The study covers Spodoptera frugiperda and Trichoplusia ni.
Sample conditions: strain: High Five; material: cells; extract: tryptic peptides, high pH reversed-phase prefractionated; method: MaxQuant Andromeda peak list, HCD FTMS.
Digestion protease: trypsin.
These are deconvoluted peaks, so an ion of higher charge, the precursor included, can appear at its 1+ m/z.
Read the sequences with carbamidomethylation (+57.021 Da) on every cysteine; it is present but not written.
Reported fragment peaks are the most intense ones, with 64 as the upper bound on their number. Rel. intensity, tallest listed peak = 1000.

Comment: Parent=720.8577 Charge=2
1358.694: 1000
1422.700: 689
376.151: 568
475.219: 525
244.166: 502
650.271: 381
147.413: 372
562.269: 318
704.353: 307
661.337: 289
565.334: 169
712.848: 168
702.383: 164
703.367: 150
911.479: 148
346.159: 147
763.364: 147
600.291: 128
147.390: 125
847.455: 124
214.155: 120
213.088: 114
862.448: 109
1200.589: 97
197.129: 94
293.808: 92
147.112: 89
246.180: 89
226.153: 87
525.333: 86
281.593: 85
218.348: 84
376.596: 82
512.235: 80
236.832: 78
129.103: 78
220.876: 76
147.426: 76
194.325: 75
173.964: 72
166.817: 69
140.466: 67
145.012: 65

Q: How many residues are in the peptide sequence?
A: 12 residues.

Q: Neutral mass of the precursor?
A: 1439.701 Da = 2 × (m/z − 1.00728).

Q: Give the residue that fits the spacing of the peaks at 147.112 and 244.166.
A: Difference 97.054, in line with proline (P) (residue mass 97.053).

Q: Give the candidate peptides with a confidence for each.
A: QLCQHIVGM[Oxidation]NPK
Probability correct: 99%

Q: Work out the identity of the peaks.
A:
- y1, 147.11
- y2, 244.17
- y5, 562.27
- y6, 661.34
- y8, 911.48
- y10 2+, 600.29
- y1-H2O, 129.10
- b4-H2O, 512.24
- b5-NH3, 650.27
- b6-NH3, 763.36
- a2, 214.16

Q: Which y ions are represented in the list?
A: y1, y2, y5, y6, y8 and y10.